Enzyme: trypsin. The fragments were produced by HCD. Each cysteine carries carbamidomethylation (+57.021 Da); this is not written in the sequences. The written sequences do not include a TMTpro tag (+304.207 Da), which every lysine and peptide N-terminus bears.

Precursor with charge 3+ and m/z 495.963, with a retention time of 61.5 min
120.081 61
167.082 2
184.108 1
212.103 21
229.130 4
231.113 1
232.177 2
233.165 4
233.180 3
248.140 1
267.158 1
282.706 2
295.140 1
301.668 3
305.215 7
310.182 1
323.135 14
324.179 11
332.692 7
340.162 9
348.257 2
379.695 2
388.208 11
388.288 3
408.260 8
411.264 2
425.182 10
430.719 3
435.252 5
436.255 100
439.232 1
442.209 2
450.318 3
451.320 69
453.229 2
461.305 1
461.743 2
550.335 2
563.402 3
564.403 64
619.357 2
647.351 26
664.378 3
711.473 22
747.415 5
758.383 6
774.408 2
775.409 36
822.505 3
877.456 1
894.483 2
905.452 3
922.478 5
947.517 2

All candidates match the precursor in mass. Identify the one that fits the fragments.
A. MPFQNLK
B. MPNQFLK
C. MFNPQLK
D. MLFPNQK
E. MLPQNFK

Candidate B: MPNQFLK.

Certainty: very strong
Peak annotations:
436.255,b1
451.320,y1
564.403,y2
120.081,immonium F
775.409,b4
647.351,b3
711.473,y3
212.103,internal-PN
340.162,internal-PNQ
408.260,a1
305.215,whole tag
758.383,b4-NH3
922.478,b5
747.415,a4
905.452,b5-NH3
822.505,y4-NH3
282.706,y2 2+
619.357,a3
894.483,a5
184.108,internal-PN-CO